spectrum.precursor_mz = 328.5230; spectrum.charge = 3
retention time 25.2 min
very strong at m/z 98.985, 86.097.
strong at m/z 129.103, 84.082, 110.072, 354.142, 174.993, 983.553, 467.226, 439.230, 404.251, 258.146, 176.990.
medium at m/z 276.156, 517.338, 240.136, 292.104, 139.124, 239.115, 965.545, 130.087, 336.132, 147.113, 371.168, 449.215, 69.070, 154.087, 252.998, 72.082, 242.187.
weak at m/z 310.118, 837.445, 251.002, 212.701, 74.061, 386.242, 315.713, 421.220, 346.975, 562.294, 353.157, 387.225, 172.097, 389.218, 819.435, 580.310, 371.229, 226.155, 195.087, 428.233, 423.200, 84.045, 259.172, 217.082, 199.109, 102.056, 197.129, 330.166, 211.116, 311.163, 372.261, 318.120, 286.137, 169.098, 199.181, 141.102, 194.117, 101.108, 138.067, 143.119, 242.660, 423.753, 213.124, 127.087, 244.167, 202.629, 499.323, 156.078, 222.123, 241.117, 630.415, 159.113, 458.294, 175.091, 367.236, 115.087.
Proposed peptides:
1. HTDILKEK [secure]
Mods: none
Chemical formula: C43H74N12O14
Calculated mass: 982.5447 Da
Precursor mass error: +2.5 ppm
Intensity explained: 62%
Cleavages seen: 7 of 7
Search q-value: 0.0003
Neutral mass: 982.547 Da
Stretches of unproven order: none
Fragment assignments:
147.11 → y1
74.06 → y1++
276.16 → y2
404.25 → y3
202.63 → y3++
517.34 → y4
259.17 → y4++
630.42 → y5
315.71 → y5++
423.75 → y7++
239.12 → b2
354.14 → b3
467.23 → b4
580.31 → b5
837.45 → b7
129.10 → y1-H2O
130.09 → y1-NH3
258.15 → y2-H2O
386.24 → y3-H2O
387.23 → y3-NH3
194.12 → y3-NH3++
499.32 → y4-H2O
336.13 → b3-H2O
449.22 → b4-H2O
562.29 → b5-H2O
819.44 → b7-H2O
439.23 → a4
983.55 → prec
217.08 → int(TD)
242.19 → int(LK)
330.17 → int(TDI)
371.23 → int(LKE)
84.05 → imm(E-H2O)
84.08 → imm(K-NH3)
86.10 → imm(L/I)
101.11 → imm(K)
102.06 → imm(E)
110.07 → imm(H)

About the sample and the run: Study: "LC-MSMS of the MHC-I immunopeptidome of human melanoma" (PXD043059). The sample is from Homo sapiens. Sample details: extract: MHC class I immunoprecipitated peptides. The peptides were analyzed without enzymatic digestion. Acquired on orbitrap.